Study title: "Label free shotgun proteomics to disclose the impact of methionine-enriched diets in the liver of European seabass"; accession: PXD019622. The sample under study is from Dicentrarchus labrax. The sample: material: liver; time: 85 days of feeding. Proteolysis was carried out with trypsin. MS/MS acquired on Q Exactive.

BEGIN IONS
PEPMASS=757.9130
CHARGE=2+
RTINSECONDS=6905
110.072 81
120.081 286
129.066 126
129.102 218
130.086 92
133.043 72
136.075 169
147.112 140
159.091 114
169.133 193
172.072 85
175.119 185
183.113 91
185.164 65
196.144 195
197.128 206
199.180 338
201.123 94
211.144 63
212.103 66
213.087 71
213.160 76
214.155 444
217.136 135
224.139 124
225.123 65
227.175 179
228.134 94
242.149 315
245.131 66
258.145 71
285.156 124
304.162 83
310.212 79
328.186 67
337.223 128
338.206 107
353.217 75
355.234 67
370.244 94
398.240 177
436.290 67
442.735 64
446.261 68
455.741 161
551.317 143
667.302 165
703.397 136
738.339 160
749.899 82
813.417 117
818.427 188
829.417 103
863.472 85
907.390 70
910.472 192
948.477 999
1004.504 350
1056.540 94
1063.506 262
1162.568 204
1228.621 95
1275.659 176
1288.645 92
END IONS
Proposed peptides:
* ILGNIWDGSLAVEK (confidence 0.99)
PTMs: none
Calculated monoisotopic mass: 1513.8140 Da
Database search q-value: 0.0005
Organism: Dicentrarchus labrax
Precursor neutral mass: 1513.811 Da
Fragment matches:
147.112 → y1+
446.261 → y4+
703.397 → y7+
818.427 → y8+
1004.504 → y9+
1288.645 → y12+
227.175 → b2+
398.240 → b4+
129.102 → y1-H2O+
130.086 → y1-NH3+
258.145 → y2-H2O+
199.180 → a2+
370.244 → a4+
285.156 → LGN internal
159.091 → imm(W)
Probably mixed in: QIIVDPLAFSEER, charge 2, m/z 758.90; its peaks: y1+ 175.119, b2+ 242.149, y2+ 304.162, b3+ 355.234, y5+ 667.302, y6+ 738.339, y8+ 948.477, y9+ 1063.506, y10+ 1162.568, y11+ 1275.659